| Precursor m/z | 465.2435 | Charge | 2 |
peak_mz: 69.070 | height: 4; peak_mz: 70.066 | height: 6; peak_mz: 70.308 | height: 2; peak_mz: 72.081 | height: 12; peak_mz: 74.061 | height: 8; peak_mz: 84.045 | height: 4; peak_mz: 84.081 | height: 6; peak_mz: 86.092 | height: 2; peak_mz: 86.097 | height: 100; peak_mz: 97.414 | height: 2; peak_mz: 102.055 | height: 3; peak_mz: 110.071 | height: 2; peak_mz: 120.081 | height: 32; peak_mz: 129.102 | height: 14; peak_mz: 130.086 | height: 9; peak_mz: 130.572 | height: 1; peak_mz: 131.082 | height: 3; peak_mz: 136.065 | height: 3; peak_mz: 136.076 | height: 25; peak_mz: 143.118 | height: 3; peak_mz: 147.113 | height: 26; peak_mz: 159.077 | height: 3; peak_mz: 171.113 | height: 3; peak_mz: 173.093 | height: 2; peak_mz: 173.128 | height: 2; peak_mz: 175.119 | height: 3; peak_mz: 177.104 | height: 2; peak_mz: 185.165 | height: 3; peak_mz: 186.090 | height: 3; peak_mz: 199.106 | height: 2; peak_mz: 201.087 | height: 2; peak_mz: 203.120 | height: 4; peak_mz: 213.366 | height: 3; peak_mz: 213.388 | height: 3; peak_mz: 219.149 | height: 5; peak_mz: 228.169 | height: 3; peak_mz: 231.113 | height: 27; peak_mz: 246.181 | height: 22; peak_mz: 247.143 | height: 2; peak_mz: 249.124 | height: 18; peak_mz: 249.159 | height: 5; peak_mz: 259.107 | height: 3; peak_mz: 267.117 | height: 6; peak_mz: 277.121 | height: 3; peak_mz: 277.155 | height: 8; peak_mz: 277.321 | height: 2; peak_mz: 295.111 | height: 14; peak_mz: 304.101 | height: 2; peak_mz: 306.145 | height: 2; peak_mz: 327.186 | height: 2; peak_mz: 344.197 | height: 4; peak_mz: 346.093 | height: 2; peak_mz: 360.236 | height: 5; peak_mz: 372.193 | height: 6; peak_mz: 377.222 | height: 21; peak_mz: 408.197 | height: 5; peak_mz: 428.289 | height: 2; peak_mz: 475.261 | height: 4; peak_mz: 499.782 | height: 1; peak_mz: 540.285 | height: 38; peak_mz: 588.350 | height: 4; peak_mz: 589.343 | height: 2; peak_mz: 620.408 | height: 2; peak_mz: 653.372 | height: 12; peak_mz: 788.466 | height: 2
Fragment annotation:
147.113	y1 +K
246.181	y2 +V
377.222	y3 +M
540.285	y4 +Y
653.372	y5 +I
327.186	y5^2
277.121	b2 +EF
129.102	y1-18
130.086	y1-17
228.169	y2-18
259.107	b2-18
372.193	b3-18
102.055	a1
249.124	a2
249.159	int(IY-28)
267.117	int(YM-28)
277.155	int(IY)
295.111	int(YM)
408.197	int(IYM)
72.081	Imm-V
84.045	Imm-E-18
84.081	Imm-K-17
86.097	Imm-L/I
120.081	Imm-F
136.076	Imm-Y
Proposed sequence: EFIYMVK
Probability correct: 98%
Other possibilities: none close
Formula: C45H68N8O11S
Precursor mass error: -0.4 ppm
Share of listed intensity explained: 74%
Stretches of unproven order: E1-F2
Further peaks fit a co-eluting peptide: TGFVAESLLDGKR, 3+, precursor 464.92. Ions: b2 159.077, y1 175.119, b3 306.145, y3 360.236, y4 475.261, y5 588.350, y7 788.466

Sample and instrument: organism=Maribacter sp. MAR_2009_72. Sample details: strain: MAR_2009_72 (DSM 29384); material: cells; medium: HaHa_100V with 0.3 g/L casamino acids; treatment: galactose; dose: 2 g/L; time: harvest at OD600 0.25. The peptides result from digestion with trypsin. The mass spectrometer used was Q Exactive HF, with HCD as the fragmentation method.